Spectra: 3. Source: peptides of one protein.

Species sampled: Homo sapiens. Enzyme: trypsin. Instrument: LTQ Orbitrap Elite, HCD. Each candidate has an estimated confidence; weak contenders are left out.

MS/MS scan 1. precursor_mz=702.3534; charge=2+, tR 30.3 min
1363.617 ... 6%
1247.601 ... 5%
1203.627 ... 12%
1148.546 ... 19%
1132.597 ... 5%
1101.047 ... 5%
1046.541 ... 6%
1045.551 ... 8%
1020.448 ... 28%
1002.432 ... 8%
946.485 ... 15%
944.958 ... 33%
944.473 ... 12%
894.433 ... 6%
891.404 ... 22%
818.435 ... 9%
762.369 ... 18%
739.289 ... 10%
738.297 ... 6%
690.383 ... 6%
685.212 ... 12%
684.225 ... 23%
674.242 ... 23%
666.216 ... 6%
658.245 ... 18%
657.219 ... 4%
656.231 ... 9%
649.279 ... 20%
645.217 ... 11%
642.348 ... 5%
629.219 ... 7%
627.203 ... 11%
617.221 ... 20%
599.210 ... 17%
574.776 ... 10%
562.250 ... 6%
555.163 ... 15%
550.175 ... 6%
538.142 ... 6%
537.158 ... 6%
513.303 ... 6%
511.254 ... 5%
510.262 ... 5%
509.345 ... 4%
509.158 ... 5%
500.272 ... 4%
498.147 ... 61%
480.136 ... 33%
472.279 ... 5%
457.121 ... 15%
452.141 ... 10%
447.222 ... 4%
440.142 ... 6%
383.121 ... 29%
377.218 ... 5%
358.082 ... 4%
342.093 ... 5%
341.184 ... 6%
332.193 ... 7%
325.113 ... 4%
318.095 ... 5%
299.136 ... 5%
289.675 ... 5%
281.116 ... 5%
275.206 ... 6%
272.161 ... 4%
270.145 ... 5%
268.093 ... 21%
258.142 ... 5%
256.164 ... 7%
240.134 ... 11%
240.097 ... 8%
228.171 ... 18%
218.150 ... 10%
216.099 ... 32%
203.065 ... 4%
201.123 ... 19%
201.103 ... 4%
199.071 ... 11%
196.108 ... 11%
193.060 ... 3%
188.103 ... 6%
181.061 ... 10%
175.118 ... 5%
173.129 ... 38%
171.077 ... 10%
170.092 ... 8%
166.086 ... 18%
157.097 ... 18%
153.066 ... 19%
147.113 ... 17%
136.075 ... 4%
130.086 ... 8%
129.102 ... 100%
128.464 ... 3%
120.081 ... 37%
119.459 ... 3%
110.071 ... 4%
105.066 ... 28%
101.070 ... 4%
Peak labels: 147.113: y1 +K, 218.150: y2 +A, 332.193: y3 +N, 447.222: y4 +D, 562.250: y5 +D, 649.279: y6 +S, 762.369: y7 +I, 891.404: y8 +E, 1020.448: y9 +E, 1148.546: y10 +K, 574.776: y10^2+, 1247.601: y11 +V, 157.097: b2 +GV, 256.164: b3 +V, 513.303: b5 +KE, 642.348: b6 +E, 130.086: y1-NH3, 201.123: y2-NH3, 1002.432: y9-H2O, 129.102: a2, 228.171: a3, 318.095: int. SDD, 500.272: int. KEEI
Sequence: GVVKEEISDDNAK
Conf.: 0.99

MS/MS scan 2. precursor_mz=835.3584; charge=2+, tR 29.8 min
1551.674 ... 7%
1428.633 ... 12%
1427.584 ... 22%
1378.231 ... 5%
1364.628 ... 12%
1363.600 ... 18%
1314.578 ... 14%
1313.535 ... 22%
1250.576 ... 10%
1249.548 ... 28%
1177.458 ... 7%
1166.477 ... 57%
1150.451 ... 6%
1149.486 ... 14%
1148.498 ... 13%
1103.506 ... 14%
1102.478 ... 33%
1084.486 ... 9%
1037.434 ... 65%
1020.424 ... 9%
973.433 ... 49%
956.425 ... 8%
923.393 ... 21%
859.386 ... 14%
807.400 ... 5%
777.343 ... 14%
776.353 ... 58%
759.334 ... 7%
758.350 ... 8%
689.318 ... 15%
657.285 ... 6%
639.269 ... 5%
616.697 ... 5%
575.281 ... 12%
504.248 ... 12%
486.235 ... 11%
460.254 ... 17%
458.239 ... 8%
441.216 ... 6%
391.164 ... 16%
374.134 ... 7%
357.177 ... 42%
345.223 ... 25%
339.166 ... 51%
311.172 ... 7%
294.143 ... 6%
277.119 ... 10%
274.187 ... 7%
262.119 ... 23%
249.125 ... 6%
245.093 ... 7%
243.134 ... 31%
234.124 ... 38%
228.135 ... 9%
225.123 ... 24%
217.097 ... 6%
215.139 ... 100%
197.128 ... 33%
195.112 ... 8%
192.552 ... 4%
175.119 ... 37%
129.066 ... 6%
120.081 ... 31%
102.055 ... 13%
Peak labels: 175.119: y1 +R, 274.187: y2 +V, 345.223: y3 +A, 460.254: y4 +D, 575.281: y5 +D, 689.318: y6 +N, 776.353: y7 +S, 923.393: y8 +M(+15.99), 1037.434: y9 +N, 1166.477: y10 +E, 1313.535: y11 +F, 657.285: y11^2+, 1427.584: y12 +N, 243.134: b2 +EI, 357.177: b3 +N, 504.248: b4 +F, 758.350: y7-H2O, 759.334: y7-NH3, 859.386: y8-CH4SO, 973.433: y9-CH4SO, 1020.424: y9-NH3, 1102.478: y10-CH4SO, 1249.548: y11-CH4SO, 225.123: b2-H2O, 339.166: b3-H2O, 486.235: b4-H2O, 102.055: a1, 215.139: a2, 228.135: int. IN, 234.124: int. NF-CO, 249.125: int. FE-CO, 262.119: int. NF, 277.119: int. FE, 391.164: int. NFE, 120.081: immonium F
Sequence: EINFENM(+15.99)SNDDAVR
Conf.: 0.99

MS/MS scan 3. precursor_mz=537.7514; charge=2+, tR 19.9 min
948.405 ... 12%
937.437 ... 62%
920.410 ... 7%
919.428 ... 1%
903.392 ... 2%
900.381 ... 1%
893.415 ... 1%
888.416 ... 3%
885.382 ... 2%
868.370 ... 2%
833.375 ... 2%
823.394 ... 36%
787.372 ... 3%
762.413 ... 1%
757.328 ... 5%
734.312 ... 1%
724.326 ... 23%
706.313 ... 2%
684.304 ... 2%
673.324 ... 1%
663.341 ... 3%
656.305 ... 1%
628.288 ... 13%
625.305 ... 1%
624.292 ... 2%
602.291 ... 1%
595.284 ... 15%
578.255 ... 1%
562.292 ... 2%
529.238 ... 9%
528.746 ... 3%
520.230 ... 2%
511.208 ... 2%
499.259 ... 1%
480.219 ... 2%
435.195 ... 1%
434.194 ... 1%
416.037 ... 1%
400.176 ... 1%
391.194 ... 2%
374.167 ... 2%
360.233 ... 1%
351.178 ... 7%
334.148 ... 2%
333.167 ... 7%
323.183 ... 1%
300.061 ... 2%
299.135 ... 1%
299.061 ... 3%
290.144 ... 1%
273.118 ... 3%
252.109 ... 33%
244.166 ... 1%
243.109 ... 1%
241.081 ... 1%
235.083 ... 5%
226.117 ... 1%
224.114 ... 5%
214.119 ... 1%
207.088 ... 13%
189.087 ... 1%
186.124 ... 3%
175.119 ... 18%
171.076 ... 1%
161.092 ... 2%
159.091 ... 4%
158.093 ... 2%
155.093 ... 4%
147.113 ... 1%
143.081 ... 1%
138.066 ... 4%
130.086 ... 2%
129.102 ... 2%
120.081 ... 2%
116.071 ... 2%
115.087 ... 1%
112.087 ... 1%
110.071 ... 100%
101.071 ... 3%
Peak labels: 175.119: y1 +R, 290.144: y2 +D, 391.194: y3 +T, 595.284: y5 +GF, 724.326: y6 +E, 823.394: y7 +V, 937.437: y8 +N, 252.109: b2 +HN, 351.178: b3 +V, 480.219: b4 +E, 684.304: b6 +GF, 900.381: b8 +TD, 158.093: y1-NH3, 273.118: y2-NH3, 374.167: y3-NH3, 578.255: y5-NH3, 706.313: y6-H2O, 919.428: y8-H2O, 920.410: y8-NH3, 235.083: b2-NH3, 333.167: b3-H2O, 334.148: b3-NH3, 224.114: a2, 323.183: a3, 528.746: precursor-H2O^2+, 529.238: precursor-NH3^2+, 186.124: int. NV-CO, 214.119: int. NV, 110.071: immonium H, 112.087: immonium R-NH3, 120.081: immonium F
Sequence: HNVEGFTDR
Conf.: 0.99

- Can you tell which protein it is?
  Segment polarity protein dishevelled homolog DVL-3 (DVL3, Q92997).

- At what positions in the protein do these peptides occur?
  GVVKEEISDDNAK (54-66), EINFENMSNDDAVR (304-317), HNVEGFTDR (453-461).

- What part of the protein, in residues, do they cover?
  5% (36 of 716 residues).